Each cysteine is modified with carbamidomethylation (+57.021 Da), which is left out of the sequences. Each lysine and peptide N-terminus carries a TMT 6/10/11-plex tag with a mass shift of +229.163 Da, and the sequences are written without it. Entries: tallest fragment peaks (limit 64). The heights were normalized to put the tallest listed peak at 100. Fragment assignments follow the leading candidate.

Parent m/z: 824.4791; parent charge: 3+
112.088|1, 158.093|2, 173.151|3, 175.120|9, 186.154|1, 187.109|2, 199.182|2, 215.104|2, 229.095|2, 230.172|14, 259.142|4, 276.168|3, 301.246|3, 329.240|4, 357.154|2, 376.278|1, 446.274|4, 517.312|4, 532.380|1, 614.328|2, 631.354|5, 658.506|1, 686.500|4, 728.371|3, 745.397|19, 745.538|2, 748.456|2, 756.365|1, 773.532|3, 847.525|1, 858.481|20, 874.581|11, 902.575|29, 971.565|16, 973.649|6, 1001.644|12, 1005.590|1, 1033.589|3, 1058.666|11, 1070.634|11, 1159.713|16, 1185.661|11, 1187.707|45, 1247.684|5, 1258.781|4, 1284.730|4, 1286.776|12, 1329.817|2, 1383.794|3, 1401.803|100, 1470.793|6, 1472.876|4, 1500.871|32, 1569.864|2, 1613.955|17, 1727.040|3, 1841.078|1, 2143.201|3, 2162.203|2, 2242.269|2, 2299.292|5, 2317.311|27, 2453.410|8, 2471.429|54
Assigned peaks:
y_1 175.12
y_2 276.17
y_4 446.27
y_5 517.31
y_6 631.35
y_7 745.40
y_8 858.48
y_9 971.57
y_10 1070.63
y_11 1185.66
y_12 1284.73
y_14 1470.79
y_15 1569.86
y_18 2143.20
b_1 329.24
b_2 686.50
b_3 773.53
b_4 902.58
b_5 1001.64
b_6 1058.67
b_7 1187.71
b_8 1286.78
b_9 1401.80
b_10 1500.87
b_11 1613.96
b_12 1727.04
b_13 1841.08
y_1-NH3 158.09
y_2-NH3 259.14
y_6-NH3 614.33
y_7-NH3 728.37
b_9-H2O 1383.79
b_16-NH3++ 1033.59
a_1 301.25
a_2 658.51
a_3 745.54
a_4 874.58
a_5 973.65
a_7 1159.71
a_8 1258.78
a_10 1472.88
precursor 2471.43
int VD-CO 187.11
int VD 215.10
int NN 229.10
int NNAG 357.15
imm. R-NH3 112.09
intact tag 230.17
Best candidate: VKSEVGEVDVLINNAGITR
Confidence: near certain, 99%
Modifications: only the fixed ones; Chemical formula: C102[13C]8H189N27[15N]2O34; Error: -0.2 ppm; Bond coverage: 17 of 18; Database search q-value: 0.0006

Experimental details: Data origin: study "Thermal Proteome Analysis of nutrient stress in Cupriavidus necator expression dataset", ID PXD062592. Organism of origin: Cupriavidus necator H16. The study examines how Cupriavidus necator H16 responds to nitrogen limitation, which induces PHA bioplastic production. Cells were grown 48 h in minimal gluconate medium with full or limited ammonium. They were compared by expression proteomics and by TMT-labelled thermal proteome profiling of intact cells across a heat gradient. Sample conditions: strain: H16; material: cells. Enzyme used for proteolysis: trypsin. Tandem mass spectra were obtained on Q Exactive. Processing: isotope clusters collapsed and converted to charge 1; other peaks left as measured.